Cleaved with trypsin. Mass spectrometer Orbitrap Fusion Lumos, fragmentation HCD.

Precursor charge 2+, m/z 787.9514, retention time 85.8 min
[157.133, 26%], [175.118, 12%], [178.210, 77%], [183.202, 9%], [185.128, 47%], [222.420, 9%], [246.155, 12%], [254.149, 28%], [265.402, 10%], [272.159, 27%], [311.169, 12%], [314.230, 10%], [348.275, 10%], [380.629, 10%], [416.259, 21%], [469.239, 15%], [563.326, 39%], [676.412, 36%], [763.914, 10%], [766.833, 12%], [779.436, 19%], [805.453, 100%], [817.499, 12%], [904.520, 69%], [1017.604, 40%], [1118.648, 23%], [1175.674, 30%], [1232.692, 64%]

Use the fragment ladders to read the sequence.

Since the precursor at m/z 787.9514 has charge 2+, its neutral mass is 1573.888 Da.

Starting from water plus a proton (19.018), the y series reads from the C-terminus:
y1 175.118: +156.100 = R
y2 246.155: +71.037 = A
y4 416.259: +170.104 = possibly A + V, or G + L/I (order not shown)
y5 563.326: +147.067 = F
y6 676.412: +113.086 = L/I
y7 805.453: +129.041 = E
y8 904.520: +99.067 = V
y9 1017.604: +113.084 = L/I
y10 1118.648: +101.044 = T
y11 1175.674: +57.026 = G
y12 1232.692: +57.018 = G
MH+ exceeds the last y ion by 342.20, corresponding to an open gap

b series, N-terminal residue first, counted from a proton (1.007):
b2 185.128: +184.121 = possibly A + L/I (order not shown)
b3 272.159: +87.031 = S

From b 272.159, y 1232.692 and the neutral mass: 71.05 = A

Reading, N- to C-terminus: (184.121 Da)SAGGTLVELF(170.104 Da)AR (unresolved stretches are given as masses). L = Leu or Ile.

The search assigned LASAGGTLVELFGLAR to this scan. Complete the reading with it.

- LA: calculated 184.121, observed 184.121
- GL: calculated 170.106, observed 170.104
Total: 1573.883 Da calculated, 1573.888 Da from the precursor.

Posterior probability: 99%
Fragment matches: 157.133 a2, 175.118 y1, 185.128 b2, 246.155 y2, 254.149 b3-H2O, 272.159 b3, 416.259 y4, 563.326 y5, 676.412 y6, 779.436 precursor-NH3++, 805.453 y7, 904.520 y8, 1017.604 y9, 1118.648 y10, 1175.674 y11, 1232.692 y12